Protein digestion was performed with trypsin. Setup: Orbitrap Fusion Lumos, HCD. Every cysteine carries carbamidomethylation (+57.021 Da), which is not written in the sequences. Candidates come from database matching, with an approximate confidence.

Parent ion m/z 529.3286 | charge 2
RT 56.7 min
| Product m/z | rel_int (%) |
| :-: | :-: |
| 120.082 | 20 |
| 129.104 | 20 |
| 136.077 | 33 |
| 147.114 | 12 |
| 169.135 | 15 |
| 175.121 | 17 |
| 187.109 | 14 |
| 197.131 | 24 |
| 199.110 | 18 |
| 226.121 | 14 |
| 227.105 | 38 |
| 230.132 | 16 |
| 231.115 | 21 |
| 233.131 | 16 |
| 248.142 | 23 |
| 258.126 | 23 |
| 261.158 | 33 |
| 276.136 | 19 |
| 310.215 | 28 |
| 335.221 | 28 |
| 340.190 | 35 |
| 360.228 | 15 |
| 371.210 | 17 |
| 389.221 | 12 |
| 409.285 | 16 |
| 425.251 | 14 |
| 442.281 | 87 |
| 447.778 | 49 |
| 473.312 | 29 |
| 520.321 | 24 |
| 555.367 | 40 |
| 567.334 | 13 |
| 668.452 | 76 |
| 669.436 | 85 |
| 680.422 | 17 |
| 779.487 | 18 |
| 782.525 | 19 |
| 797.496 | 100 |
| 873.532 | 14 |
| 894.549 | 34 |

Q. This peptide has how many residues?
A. 9 residues.

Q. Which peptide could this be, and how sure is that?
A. QFLPVLVNK [0.99]

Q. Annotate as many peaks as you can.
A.
immonium F	120.082
y1-H2O	129.104
y1	147.114
PV-CO internal	169.135
PV internal	197.131
a2	248.142
b2-H2O	258.126
y2	261.158
b2	276.136
LPV internal	310.215
y6++	335.221
y3	360.228
b3-H2O	371.210
b3	389.221
PVLV internal	409.285
y4	473.312
parent-H2O++	520.321
b5-H2O	567.334
y6	669.436
b6-H2O	680.422
b7-H2O	779.487
y7	782.525
b7	797.496

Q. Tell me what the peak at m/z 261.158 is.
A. At m/z 261.158: y2, corresponding to the last 2 residues (NK), charge 1+.

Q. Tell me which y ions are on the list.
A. y1, y2, y3, y4, y6 and y7.

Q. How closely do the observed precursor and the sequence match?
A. From the calculated m/z, 529.3239, an error of +9.0 ppm follows.